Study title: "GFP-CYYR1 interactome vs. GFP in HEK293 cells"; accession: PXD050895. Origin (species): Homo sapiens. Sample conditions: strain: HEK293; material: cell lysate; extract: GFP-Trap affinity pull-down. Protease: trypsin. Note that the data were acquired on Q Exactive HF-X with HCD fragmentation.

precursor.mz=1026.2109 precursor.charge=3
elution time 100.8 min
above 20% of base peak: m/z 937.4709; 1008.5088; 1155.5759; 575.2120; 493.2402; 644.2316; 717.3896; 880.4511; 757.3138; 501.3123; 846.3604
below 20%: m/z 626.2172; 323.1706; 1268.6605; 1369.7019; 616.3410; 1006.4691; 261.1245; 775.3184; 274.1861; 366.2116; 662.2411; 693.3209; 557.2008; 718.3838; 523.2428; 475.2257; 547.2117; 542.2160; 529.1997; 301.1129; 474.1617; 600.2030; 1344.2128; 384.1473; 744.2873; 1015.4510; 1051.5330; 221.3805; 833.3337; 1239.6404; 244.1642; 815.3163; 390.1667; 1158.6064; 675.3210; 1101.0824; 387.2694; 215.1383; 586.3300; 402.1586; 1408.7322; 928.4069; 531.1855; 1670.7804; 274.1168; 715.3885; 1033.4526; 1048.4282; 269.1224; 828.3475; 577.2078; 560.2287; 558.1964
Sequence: LM(ox)EPIYLVEIQCPEQVVGGIYGVLNRK 60%
Observed mass: 3075.611 Da
Fragment ions:
m/z 1101.0824: y_20++
m/z 1344.2128: y_24++
m/z 1408.7322: y_25++
m/z 261.1245: b_2
m/z 390.1667: b_3